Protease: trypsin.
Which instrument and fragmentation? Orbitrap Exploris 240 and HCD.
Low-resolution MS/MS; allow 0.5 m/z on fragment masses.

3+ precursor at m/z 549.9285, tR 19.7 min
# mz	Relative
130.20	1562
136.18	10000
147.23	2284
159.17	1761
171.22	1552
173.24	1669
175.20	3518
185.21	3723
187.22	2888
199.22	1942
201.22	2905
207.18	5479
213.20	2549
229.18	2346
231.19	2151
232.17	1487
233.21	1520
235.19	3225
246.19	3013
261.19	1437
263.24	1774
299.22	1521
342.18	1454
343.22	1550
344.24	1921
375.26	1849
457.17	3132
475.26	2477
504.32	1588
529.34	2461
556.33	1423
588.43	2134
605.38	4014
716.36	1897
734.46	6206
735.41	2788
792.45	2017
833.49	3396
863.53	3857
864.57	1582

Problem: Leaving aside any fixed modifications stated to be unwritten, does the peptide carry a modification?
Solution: Negative.

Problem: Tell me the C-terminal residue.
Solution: Residue: arginine (R).

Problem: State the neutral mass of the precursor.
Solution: Computed: 1646.764 Da. Method: (m/z − 1.00728) × 3.

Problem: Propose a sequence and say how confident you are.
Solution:
1) ETEDVQIVETEEAR	0.99

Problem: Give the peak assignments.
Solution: [(175.20, "y1"), (246.19, "y2"), (375.26, "y3"), (504.32, "y4"), (605.38, "y5"), (734.46, "y6"), (833.49, "y7"), (231.19, "b2"), (475.26, "b4"), (229.18, "y2-NH3"), (716.36, "y6-H2O"), (213.20, "b2-H2O"), (342.18, "b3-H2O"), (556.33, "b5-H2O"), (735.41, "y6 iso1")]

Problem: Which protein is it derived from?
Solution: Zinc finger protein on ecdysone puffs isoform X1 (LOC408565, A0A7M7R4I6), residues 260 to 273.

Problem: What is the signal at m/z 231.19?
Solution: The m/z 231.19 peak is b2, meaning the first 2 residues (ET), charge 1+.